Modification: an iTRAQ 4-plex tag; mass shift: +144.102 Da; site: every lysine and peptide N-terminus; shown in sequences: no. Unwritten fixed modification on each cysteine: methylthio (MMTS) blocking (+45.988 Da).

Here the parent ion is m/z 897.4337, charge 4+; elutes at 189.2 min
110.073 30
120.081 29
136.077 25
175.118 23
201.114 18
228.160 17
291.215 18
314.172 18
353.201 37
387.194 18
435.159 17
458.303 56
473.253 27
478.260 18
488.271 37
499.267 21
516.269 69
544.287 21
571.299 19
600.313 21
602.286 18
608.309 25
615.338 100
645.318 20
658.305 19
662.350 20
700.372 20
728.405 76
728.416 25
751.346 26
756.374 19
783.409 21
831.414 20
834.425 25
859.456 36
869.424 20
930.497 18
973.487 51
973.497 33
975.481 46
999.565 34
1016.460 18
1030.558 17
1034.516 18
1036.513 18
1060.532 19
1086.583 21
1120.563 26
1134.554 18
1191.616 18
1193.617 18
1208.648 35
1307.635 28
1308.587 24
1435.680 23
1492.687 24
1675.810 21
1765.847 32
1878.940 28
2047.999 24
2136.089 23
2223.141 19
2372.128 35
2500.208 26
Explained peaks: 175.12 [y1 +R]; 458.30 [y4 +AVL]; 1208.65 [y10]; 662.35 [y11++ +D]; 783.41 [y13++ +LE]; 1765.85 [y15 +AE]; 1878.94 [y16 +L]; 2136.09 [y19 +SVA]; 2223.14 [y20 +S]; 2372.13 [y21 +C]; 1307.64 [y23++ +IE]; 353.20 [b2 +AH]; 516.27 [b3 +Y]; 615.34 [b4 +V]; 728.42 [b5 +L]; 859.46 [b6 +M]; 973.50 [b7 +N]; 1086.58 [b8 +I]; 608.31 [b9++ +E]; 1120.56 [y9-NH3]; 1191.62 [y10-NH3]; 1435.68 [y12-NH3]; 478.26 [b7-H2O++]; 488.27 [a3]; 314.17 [int LAE]; 110.07 [imm. H]; 120.08 [imm. F]; 136.08 [imm. Y]
Best match: AHYVLMNIECSSVALAELEDAFRFNDAVLR
Confidence: 0.99
Also possible: nothing close
Elemental formula: C155[13C]3H248N41[15N]O47S3
Monoisotopic mass: 3585.7540 Da
Intensity explained: 51%
Bonds covered: 17 of 29
Protein: Small ribosomal subunit protein bS6 (rpsF, B5EPA0)
Position in protein: 57-86
Taxon: Acidithiobacillus ferrooxidans
Neutral mass: 3585.706 Da
Order not fixed by the main ion series: A1-H2, S12-A14, A16-E17, L18-E19, A21-D26, A27-L29

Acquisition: Sampled organism(s): Acidithiobacillus ferrooxidans ATCC 53993. Recorded for this sample: strain: ATCC 53993; material: cells; itraq mix: control (114), adapted to 100 mM CdSO4 (115), 60 min shock in 75 mM CdSO4 (116). The enzyme used for digestion was trypsin. Spectra were acquired on TripleTOF 5600.